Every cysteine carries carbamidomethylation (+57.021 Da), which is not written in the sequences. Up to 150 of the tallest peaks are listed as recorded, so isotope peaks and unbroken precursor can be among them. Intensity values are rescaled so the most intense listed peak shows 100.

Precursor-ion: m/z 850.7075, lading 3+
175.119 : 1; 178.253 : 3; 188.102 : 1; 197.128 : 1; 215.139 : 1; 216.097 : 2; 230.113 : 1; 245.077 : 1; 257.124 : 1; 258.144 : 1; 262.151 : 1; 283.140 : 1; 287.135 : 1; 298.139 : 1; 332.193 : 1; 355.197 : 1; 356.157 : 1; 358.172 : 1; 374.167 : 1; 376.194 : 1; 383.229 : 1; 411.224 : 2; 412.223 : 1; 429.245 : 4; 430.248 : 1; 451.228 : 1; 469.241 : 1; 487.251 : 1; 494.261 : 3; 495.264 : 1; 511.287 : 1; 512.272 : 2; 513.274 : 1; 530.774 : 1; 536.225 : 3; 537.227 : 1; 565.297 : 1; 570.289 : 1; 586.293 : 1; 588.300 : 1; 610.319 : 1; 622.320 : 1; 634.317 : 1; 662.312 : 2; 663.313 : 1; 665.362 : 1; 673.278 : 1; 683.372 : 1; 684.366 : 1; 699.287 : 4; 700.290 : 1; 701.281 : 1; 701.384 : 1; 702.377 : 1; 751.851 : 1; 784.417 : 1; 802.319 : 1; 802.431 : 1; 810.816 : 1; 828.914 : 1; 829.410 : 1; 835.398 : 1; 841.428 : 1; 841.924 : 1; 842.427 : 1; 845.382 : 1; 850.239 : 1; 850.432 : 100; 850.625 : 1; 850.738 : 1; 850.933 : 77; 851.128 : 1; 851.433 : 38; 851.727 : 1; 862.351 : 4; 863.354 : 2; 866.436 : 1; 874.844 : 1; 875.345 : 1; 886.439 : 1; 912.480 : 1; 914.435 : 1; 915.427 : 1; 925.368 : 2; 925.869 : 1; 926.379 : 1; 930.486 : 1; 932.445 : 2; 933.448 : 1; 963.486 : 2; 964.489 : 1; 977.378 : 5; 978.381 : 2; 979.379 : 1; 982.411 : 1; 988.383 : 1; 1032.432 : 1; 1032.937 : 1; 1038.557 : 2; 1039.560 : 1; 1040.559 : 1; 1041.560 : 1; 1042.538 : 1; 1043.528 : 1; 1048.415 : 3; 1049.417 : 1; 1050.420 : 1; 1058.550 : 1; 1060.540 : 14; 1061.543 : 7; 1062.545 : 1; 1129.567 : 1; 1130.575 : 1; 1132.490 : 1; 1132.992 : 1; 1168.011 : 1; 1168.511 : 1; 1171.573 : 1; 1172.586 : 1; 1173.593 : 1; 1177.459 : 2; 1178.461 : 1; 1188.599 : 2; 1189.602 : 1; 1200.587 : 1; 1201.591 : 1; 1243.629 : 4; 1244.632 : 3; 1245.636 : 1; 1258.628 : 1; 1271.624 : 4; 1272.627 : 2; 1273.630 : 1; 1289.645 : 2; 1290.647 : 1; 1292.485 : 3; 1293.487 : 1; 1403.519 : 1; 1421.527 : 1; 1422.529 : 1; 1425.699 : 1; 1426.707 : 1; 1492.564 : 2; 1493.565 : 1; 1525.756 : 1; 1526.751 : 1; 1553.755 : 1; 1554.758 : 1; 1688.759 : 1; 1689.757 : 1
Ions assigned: 175.12 -> y1 +R, 262.15 -> y2 +S, 376.19 -> y3 +N, 536.23 -> y4 +C, 699.29 -> y5 +Y, 862.35 -> y6 +Y, 977.38 -> y7 +D, 1048.42 -> y8 +A, 1177.46 -> y9 +E, 1292.49 -> y10 +D, 1421.53 -> y11 +E, 1492.56 -> y12 +A, 810.82 -> y13++ +Q, 874.84 -> y15++ +GA, 925.37 -> y16++ +T, 1032.43 -> y18++ +TI, 1132.49 -> y20++ +SL, 1168.01 -> y21++ +A, 216.10 -> b2 +NT, 287.14 -> b3 +A, 374.17 -> b4 +S, 487.25 -> b5 +L, 588.30 -> b6 +T, 701.38 -> b7 +I, 802.43 -> b8 +T, 930.49 -> b10 +GA, 1058.55 -> b11 +Q, 1258.63 -> b13 +AE, 1688.76 -> b17, 1403.52 -> y11-H2O, 356.16 -> b4-H2O, 469.24 -> b5-H2O, 570.29 -> b6-H2O, 683.37 -> b7-H2O, 784.42 -> b8-H2O, 912.48 -> b10-H2O, 188.10 -> a2, 230.11 -> internal TGA, 257.12 -> internal GAQ, 358.17 -> internal TGAQ, 537.23 -> y4 isotope, 700.29 -> y5 isotope, 863.35 -> y6 isotope, 875.35 -> y15++ isotope, 925.87 -> y16++ isotope, 926.38 -> y16++ 2nd isotope, 978.38 -> y7 isotope, 979.38 -> y7 2nd isotope, 1032.94 -> y18++ isotope, 1049.42 -> y8 isotope, 1050.42 -> y8 2nd isotope, 1132.99 -> y20++ isotope, 1168.51 -> y21++ isotope, 1178.46 -> y9 isotope, 1293.49 -> y10 isotope, 1422.53 -> y11 isotope, 1493.57 -> y12 isotope, 1689.76 -> b17 isotope
Call: NTASLTITGAQAEDEADYYCNSR
ID confidence: 0.99
Mods: only the fixed ones
Precursor mass error: +1.2 ppm
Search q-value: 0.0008
Source protein: Immunoglobulin lambda variable 3-19 (IGLV3-19, P01714)
Species: Homo sapiens
Precursor neutral mass: 2549.101 Da
Residues the ladder does not order: N1-T2, G9-A10

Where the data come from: Sampled organism(s): Homo sapiens. Conditions of this sample: material: blood plasma IgG; clinical group: healthy control. The digesting enzyme was trypsin. For these measurements the instrument was Orbitrap Fusion Lumos and fragmentation was done by HCD.